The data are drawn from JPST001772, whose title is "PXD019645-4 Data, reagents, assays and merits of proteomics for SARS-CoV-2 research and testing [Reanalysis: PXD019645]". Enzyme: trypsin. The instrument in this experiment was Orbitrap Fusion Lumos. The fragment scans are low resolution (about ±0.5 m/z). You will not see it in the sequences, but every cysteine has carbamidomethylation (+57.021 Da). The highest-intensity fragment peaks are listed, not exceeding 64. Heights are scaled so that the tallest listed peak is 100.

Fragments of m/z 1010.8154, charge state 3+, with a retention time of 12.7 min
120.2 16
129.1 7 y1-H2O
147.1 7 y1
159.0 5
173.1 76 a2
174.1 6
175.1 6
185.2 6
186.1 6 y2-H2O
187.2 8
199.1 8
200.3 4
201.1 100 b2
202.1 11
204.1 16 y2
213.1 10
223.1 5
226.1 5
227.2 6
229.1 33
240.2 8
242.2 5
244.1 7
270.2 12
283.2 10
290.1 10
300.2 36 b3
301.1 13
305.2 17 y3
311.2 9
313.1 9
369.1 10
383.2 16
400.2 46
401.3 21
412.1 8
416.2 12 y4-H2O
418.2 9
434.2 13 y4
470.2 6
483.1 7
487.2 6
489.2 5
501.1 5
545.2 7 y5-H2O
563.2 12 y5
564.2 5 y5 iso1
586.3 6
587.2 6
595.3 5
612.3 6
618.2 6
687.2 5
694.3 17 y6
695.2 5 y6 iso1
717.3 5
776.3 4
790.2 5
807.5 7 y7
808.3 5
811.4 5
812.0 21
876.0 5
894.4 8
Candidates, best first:
- SLVEASSSGVSVLSLCEKGDAM(+15.99)IMEETGK | fairly confident, 90%
Mods: oxidation on M22 | Molecular formula: C124H212N32O49S3 | Calculated mass: 3029.4243 Da | Mass error: +0.0 ppm